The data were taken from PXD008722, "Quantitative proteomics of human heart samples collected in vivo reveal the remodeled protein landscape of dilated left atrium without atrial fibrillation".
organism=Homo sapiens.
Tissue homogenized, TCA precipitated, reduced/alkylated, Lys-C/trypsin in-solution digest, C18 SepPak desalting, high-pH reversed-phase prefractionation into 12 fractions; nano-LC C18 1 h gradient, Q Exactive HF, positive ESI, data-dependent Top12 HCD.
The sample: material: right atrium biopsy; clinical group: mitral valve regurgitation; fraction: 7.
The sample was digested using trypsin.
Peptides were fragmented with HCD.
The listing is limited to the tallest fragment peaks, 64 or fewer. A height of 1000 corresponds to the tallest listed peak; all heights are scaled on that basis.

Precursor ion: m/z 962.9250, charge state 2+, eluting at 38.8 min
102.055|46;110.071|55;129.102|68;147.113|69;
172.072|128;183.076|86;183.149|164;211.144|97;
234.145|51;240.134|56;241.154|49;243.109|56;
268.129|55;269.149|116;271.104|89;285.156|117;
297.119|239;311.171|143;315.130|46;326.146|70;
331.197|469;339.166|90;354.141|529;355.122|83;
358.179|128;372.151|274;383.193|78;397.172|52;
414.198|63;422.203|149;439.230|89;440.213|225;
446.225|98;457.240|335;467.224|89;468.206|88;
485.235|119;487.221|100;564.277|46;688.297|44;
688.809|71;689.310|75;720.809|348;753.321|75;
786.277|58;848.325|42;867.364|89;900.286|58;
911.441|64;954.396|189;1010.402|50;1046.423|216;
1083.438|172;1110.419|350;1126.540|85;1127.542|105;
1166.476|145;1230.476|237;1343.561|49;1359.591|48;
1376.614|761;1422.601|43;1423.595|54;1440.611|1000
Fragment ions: 102.055 -> a1, 129.102 -> y1-H2O, 147.113 -> y1, 172.072 -> internal-NG, 183.076 -> b2-H2O, 183.149 -> internal-LP-CO, 211.144 -> internal-LP, 234.145 -> y2, 243.109 -> internal-ANG, 285.156 -> internal-NGL, 297.119 -> b3-H2O, 315.130 -> b3, 331.197 -> y3, 354.141 -> b4-H2O, 355.122 -> b4-NH3, 358.179 -> internal-PIM[Oxidation], 372.151 -> b4, 446.225 -> y4, 457.240 -> a5, 467.224 -> b5-H2O, 468.206 -> b5-NH3, 485.235 -> b5, 487.221 -> internal-PIM[Oxidation]E, 564.277 -> b6-H2O, 688.297 -> internal-PIM[Oxidation]ESN, 688.809 -> y12-CH4SO++, 689.310 -> y12-CH4SO++ 13C, 720.809 -> y12++, 753.321 -> y6, 867.364 -> y7, 954.396 -> y8, 1083.438 -> y9, 1166.476 -> y10-CH4SO, 1230.476 -> y10, 1343.561 -> y11, 1376.614 -> y12-CH4SO, 1422.601 -> y12-H2O, 1423.595 -> y12-NH3, 1440.611 -> y12
Possible peptides:
1. EANGLPIM[Oxidation]ESNC[Carbamidomethyl]FDPSK, secure
Modifications: oxidation on M8 and carbamidomethylation on C12
Monoisotopic mass: 1923.8343 Da
Bond coverage: 13 of 16
Protein match: NADH dehydrogenase [ubiquinone] 1 beta subcomplex subunit 11, mitochondrial (NDUFB11, Q9NX14)
Organism: Homo sapiens
Order taken from the database: E1-N3, C12-F13